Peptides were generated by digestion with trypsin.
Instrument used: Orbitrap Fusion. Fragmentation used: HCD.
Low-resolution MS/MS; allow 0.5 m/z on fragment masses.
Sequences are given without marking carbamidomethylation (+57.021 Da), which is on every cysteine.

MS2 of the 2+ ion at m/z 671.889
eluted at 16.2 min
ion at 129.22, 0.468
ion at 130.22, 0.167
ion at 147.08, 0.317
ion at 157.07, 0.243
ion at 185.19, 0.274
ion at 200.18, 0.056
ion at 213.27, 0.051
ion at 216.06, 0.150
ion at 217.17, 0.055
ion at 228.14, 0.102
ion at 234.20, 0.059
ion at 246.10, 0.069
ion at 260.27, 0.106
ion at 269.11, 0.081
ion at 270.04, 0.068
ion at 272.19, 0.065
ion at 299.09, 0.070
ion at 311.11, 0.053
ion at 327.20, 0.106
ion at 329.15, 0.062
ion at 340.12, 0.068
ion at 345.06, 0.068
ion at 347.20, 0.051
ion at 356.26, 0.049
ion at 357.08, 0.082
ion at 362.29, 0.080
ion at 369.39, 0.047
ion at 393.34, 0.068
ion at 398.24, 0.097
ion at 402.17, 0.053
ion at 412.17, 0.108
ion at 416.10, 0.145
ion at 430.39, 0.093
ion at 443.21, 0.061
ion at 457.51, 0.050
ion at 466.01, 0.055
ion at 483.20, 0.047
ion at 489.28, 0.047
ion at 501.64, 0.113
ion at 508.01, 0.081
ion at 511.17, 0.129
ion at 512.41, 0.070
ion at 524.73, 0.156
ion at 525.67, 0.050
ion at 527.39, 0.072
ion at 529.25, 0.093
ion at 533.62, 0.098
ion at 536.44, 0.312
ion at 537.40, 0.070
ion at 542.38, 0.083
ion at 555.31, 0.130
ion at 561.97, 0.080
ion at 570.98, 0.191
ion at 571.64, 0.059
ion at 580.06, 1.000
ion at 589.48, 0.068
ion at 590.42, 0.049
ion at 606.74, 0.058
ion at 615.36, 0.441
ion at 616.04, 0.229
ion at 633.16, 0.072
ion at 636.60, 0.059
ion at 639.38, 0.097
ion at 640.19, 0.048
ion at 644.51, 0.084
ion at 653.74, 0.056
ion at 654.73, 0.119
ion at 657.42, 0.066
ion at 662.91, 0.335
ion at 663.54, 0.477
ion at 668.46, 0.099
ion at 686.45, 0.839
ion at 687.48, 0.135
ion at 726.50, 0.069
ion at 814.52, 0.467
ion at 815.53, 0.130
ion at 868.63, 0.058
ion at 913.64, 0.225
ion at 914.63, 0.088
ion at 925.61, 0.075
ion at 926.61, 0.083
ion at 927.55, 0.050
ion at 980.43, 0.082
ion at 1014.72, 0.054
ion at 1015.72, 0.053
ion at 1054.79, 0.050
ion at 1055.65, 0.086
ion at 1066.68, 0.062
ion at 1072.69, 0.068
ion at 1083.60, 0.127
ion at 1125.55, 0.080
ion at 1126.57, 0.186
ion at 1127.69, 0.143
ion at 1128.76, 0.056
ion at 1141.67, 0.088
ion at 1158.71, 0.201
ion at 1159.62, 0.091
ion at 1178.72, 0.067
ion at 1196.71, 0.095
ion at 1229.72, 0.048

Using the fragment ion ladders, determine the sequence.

Converting the precursor at m/z 671.889 (2+) to neutral mass gives 1341.763 Da.

Series: y; read from: C-terminus; start: water plus a proton (19.018):
y1 147.08: +128.06 = K/Q
y2 260.27: +113.19 = L/I
y3 347.20: +86.93 = S
y5 589.48: +242.28 = a mass that would fit E + L/I, or K/Q + N
y6 686.45: +96.97 = P
y7 814.52: +128.07 = K/Q
y8 913.64: +99.12 = V
y9 1014.72: +101.08 = T
y11 1158.71: +143.99 = a mass that would fit G + S
y12 1229.72: +71.01 = A
Beyond the last y ion, up to the whole peptide (MH+): 113.05 = L/I

b series read N-terminus first; origin at a proton (1.007):
b2 185.19: +184.18 = a mass that would fit A + L/I, or P + S
b3 272.19: +87.00 = S
b5 430.39: +158.20 = a mass that would fit A + S, or G + T
b6 529.25: +98.86 = V
b7 657.42: +128.17 = K/Q
b9 868.63: +211.21 = a mass that would fit N + P
b11 1083.60: +214.97 = a mass that would fit K/Q + S, or N + T
b12 1196.71: +113.11 = L/I
From the last b ion to the whole peptide (MH+ - H2O): 128.05 = K/Q

From b 272.19, y 1014.72 and the neutral mass: 56.87 = G
From b 868.63, y 589.48 and the neutral mass: 114.33 = N
From b 868.63, y 347.20 and the neutral mass: 127.95 = K/Q

Peptide match IASGTVKPNQSIK; calc. mass 1341.762 Da. The steps do not tell L from I or K from Q, so the letters chosen there are not shown by the ladders.

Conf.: 0.99
Interpreted peaks:
ion	m/z
y_1-H2O	129.22
y_1	147.08
b_2	185.19
y_2	260.27
b_3	272.19
y_3	347.20
b_5	430.39
y_9++	508.01
b_6	529.25
y_10++	536.44
b_11++	542.38
y_11++	580.06
y_5	589.48
y_12++	615.36
b_7-H2O	639.38
b_7-H2O iso1	640.19
b_7	657.42
p-H2O++	662.91
y_6-H2O	668.46
y_6	686.45
y_6 iso1	687.48
a_8	726.50
y_7	814.52
y_7 iso1	815.53
b_9	868.63
y_8	913.64
y_8 iso1	914.63
y_9	1014.72
a_11	1055.65
b_11-NH3	1066.68
b_11	1083.60
y_11-NH3	1141.67
y_11	1158.71
y_11 iso1	1159.62
b_12-H2O	1178.72
b_12	1196.71
y_12	1229.72